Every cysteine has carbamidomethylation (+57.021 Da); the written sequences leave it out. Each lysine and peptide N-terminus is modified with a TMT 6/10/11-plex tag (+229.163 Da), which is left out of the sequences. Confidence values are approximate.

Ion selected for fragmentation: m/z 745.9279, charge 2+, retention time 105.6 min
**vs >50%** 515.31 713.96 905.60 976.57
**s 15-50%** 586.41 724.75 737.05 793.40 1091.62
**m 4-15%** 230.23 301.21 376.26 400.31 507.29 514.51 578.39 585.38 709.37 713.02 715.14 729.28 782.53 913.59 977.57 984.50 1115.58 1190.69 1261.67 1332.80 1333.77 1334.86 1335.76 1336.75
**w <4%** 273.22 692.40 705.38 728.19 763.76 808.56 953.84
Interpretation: AVDAPVMAMK
Chance of being right: 99%
PTMs: only the fixed ones | Formula: C60[13C]8H117N13[15N]2O17S2 | Monoisotopic mass: 1489.8402 Da | Precursor error: +0.7 ppm | Share of listed intensity explained: 68% | Cleavages seen: 9 of 9 | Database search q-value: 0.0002 | From protein: PMS1 protein homolog 1 (PMS1, P54277) | Protein positions: 63-72 | Organism: Homo sapiens | Precursor neutral mass: 1489.841 Da | Order not fixed by the main ion series: none
Peak labels:
* 376.26 = y1
* 507.29 = y2
* 578.39 = y3
* 709.37 = y4
* 808.56 = y5
* 905.60 = y6
* 976.57 = y7
* 1091.62 = y8
* 1190.69 = y9
* 301.21 = b1
* 400.31 = b2
* 515.31 = b3
* 586.41 = b4
* 782.53 = b6
* 913.59 = b7
* 984.50 = b8
* 1115.58 = b9
* 692.40 = y4-NH3
* 273.22 = a1
* 737.05 = parent-H2O++
* 977.57 = y7 13C

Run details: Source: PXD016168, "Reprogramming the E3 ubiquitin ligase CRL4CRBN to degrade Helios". The sample under study is from Homo sapiens. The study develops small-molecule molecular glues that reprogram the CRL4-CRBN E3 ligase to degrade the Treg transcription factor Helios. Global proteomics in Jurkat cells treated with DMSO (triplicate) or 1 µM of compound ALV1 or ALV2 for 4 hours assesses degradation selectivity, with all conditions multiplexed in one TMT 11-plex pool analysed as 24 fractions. Sample conditions: run type: fraction series; strain: Jurkat; material: cells; health: T-cell acute lymphoblastic leukemia cell line; time: 4 hours; tmt channels: vehicle (DMSO) x3, ALV1 1 µM, ALV2 1 µM; fraction: 7. Cleaved with trypsin. The spectra come from Orbitrap Fusion Lumos, and fragmentation was by CID. The fragment scans are low resolution (about ±0.5 m/z).